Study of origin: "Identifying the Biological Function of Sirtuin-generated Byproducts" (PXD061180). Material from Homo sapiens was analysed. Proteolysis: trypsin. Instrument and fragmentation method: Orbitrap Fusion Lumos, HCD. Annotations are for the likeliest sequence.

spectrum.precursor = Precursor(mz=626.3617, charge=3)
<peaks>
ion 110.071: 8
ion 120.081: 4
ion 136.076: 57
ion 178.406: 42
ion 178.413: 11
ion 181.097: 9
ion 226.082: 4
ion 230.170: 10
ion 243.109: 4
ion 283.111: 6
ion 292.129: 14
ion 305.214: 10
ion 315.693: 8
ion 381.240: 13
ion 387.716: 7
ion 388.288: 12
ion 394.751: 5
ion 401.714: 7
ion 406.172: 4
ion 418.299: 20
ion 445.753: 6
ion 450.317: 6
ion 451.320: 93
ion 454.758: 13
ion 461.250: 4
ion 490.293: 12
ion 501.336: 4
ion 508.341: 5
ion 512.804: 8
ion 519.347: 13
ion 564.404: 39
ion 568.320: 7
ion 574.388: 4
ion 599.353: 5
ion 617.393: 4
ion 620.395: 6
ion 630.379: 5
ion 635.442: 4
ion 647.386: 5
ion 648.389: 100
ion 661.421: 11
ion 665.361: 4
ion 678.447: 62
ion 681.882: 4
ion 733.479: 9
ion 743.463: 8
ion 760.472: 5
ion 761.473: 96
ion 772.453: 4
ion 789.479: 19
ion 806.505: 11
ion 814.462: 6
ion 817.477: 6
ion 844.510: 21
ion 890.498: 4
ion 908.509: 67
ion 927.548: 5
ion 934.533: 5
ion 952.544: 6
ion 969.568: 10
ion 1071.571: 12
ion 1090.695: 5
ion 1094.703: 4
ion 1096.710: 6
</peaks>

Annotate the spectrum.
451.320,y1
564.404,y2
678.447,y3
806.505,y4
969.568,y5
418.299,b1
519.347,b2
648.389,b3
761.473,b4
908.509,b5
1071.571,b6
661.421,y3-NH3
789.479,y4-NH3
952.544,y5-NH3
501.336,b2-H2O
630.379,b3-H2O
743.463,b4-H2O
844.510,b5-CH4SO
890.498,b5-H2O
620.395,a3
733.479,a4
243.109,int QN
292.129,int YQ
406.172,int YQN
136.076,imm. Y
305.214,whole tag

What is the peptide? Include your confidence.
[TMTpro]-LTELM[Oxidation]YQNLK[TMTpro] (confidence 0.99)

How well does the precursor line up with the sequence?
Expected m/z 626.3614; deviation +0.4 ppm.

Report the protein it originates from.
Isoleucine--tRNA ligase, cytoplasmic (IARS1, P41252), residues 776 to 785.

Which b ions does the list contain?
b1, b2, b3, b4, b5 and b6.

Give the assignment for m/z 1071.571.
Peak m/z 1071.571 -> b6: the first 6 residues (LTELMY), charge 1+.